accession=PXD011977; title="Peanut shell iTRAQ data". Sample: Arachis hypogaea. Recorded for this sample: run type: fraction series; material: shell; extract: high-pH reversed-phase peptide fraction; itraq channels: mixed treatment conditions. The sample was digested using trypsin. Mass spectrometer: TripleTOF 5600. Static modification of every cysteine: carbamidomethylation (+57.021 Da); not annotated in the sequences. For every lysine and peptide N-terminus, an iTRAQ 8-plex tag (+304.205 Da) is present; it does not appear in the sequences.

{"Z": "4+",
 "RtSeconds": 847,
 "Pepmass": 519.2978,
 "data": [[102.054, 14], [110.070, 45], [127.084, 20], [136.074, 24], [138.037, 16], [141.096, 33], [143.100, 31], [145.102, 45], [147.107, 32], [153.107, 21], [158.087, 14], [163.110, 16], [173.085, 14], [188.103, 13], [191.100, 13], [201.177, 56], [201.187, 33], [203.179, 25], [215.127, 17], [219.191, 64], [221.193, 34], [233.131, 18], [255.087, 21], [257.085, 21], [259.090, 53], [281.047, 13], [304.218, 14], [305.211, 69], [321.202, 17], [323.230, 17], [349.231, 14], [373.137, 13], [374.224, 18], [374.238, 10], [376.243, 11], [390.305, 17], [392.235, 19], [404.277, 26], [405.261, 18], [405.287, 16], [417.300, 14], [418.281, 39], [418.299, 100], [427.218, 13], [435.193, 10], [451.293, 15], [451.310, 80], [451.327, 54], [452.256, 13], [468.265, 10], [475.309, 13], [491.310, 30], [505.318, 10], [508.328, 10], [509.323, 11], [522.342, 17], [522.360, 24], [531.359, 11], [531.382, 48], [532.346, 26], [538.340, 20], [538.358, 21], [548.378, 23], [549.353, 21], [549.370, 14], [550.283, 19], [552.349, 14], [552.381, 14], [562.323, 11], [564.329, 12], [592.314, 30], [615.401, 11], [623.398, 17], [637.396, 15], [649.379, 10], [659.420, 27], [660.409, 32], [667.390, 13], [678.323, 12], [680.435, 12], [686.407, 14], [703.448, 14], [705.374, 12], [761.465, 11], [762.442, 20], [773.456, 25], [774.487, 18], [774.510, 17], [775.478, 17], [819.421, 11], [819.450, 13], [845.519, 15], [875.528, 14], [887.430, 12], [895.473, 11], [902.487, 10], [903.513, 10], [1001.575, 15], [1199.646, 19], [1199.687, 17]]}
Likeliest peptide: LLETNPTVENHAK (confidence 0.99)
Modified residues: only the fixed ones
Molecular formula: C77[13C]14H152N24[15N]2O28
Mass error: -2.8 ppm
Bonds covered: 10 of 12
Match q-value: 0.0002
Peak labels: y1 (451.310); y2 (522.360); y3 (659.420); y4 (773.456); y5 (902.487); y6 (1001.575); y8 (1199.687); b1 (418.299); b2 (531.382); b4 (761.465); b5 (875.528); a1 (390.305); immonium E (102.054); immonium H (110.070)